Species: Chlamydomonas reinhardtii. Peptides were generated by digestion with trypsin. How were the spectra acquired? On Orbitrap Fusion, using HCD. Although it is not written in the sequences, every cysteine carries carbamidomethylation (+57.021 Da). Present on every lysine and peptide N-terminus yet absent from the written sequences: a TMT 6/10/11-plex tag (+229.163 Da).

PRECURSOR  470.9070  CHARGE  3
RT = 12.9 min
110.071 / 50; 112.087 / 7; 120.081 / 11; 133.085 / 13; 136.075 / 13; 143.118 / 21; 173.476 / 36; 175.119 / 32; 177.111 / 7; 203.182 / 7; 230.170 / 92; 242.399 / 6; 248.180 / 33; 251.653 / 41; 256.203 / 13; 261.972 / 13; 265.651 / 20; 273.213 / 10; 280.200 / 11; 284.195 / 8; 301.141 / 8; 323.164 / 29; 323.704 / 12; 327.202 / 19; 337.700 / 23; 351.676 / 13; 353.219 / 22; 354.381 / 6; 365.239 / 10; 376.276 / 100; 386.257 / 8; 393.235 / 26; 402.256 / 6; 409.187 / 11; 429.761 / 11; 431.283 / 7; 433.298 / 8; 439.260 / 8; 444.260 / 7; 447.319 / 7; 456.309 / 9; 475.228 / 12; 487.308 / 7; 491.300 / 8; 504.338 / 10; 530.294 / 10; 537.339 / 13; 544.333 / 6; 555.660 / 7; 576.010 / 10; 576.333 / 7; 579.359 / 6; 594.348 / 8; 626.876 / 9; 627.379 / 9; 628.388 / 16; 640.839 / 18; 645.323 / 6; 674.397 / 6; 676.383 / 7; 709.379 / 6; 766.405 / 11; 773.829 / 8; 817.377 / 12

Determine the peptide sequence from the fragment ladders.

With a charge of 3+, the precursor at m/z 470.9070 amounts to 1409.699 Da as a neutral molecule.

The y ions, taken from the C-terminus, build up from water plus a proton (19.018):
y1 376.276: +357.258 = K(+229.16)
y? 594.348: +218.072 = maybe A + M(+15.99), or M + S; order not shown
y? 709.379: +115.031 = D
y? 766.405: +57.026 = G
Delta mass, final y ion to intact peptide (MH+): 644.30 = an unresolved gap

The b series goes from the N-terminus, and its starting value is a proton (1.007):
b1 393.235: +392.228 = Y with the terminal +229.16
b2 530.294: +137.059 = H
b3 645.323: +115.029 = D
b5 817.377: +172.054 = maybe D + G; order not shown
Last b ion to MH+ minus water: 575.32 = an unresolved gap

What the steps support is YHDGD{218.072}K; they leave the rest open.

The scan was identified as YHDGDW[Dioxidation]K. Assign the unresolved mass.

W[Dioxidation] weighs 218.069, for the gap of 218.072.
Whole peptide: calculated 1409.698 Da, measured 1409.699.

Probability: 90%
Fragment annotation:
| m/z | ion |
|---|---|
| 110.071 | imm. H |
| 136.075 | imm. Y |
| 230.170 | whole tag |
| 265.651 | b2 2+ |
| 323.164 | b3 2+ |
| 351.676 | b4 2+ |
| 365.239 | a1 |
| 376.276 | y1 |
| 393.235 | b1 |
| 409.187 | b5 2+ |
| 530.294 | b2 |
| 576.333 | y2-H2O |
| 594.348 | y2 |
| 645.323 | b3 |
| 709.379 | y3 |
| 766.405 | y4 |
| 817.377 | b5 |